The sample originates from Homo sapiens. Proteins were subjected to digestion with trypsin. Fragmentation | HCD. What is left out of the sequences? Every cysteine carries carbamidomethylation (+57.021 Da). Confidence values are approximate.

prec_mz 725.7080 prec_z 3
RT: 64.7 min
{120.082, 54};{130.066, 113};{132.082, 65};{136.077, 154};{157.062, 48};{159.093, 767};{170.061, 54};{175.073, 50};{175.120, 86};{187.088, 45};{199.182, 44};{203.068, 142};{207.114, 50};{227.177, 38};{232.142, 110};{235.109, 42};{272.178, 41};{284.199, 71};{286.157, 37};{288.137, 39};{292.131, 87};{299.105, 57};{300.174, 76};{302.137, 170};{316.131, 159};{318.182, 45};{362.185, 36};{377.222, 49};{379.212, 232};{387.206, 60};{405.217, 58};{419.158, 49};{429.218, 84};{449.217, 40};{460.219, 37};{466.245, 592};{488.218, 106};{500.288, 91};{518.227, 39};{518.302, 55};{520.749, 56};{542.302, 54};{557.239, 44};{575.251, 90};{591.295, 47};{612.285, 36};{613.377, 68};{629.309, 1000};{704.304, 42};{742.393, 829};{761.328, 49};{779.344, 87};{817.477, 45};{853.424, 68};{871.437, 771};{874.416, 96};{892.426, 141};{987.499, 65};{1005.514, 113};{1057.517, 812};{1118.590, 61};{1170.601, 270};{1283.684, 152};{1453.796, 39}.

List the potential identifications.
1. SDVWSFGILLWEIYSFGR | 0.99

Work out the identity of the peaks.
| m/z | ion |
|---|---|
| 175.120 | y1+ |
| 232.142 | y2+ |
| 379.212 | y3+ |
| 466.245 | y4+ |
| 629.309 | y5+ |
| 742.393 | y6+ |
| 871.437 | y7+ |
| 1057.517 | y8+ |
| 1170.601 | y9+ |
| 1283.684 | y10+ |
| 1453.796 | y12+ |
| 203.068 | b2+ |
| 302.137 | b3+ |
| 488.218 | b4+ |
| 575.251 | b5+ |
| 779.344 | b7+ |
| 892.426 | b8+ |
| 1005.514 | b9+ |
| 1118.590 | b10+ |
| 362.185 | y3-NH3+ |
| 449.217 | y4-NH3+ |
| 612.285 | y5-NH3+ |
| 853.424 | y7-H2O+ |
| 520.749 | y8-NH3++ |
| 557.239 | b5-H2O+ |
| 704.304 | b6-H2O+ |
| 761.328 | b7-H2O+ |
| 874.416 | b8-H2O+ |
| 987.499 | b9-H2O+ |
| 175.073 | a2+ |
| 199.182 | int. IL-CO |
| 207.114 | int. SF-CO |
| 227.177 | int. IL |
| 235.109 | int. SF |
| 272.178 | int. LW-CO |
| 284.199 | int. GIL |
| 286.157 | int. VW |
| 288.137 | int. WE-CO |
| 292.131 | int. SFG |
| 300.174 | int. LW |
| 316.131 | int. WE |
| 318.182 | int. FGI |
| 405.217 | int. SFGI |
| 429.218 | int. LWE |
| 542.302 | int. LLWE |
| 120.082 | immonium F |
| 136.077 | immonium Y |
| 159.093 | immonium W |

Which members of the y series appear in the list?
y1, y2, y3, y4, y5, y6, y7, y8, y9, y10 and y12.

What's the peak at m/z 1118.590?
The m/z 1118.590 peak is b10+, meaning the first 10 residues (SDVWSFGILL), charge 1+.

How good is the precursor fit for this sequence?
Using the theoretical m/z of 725.7018, one obtains an error of +8.5 ppm.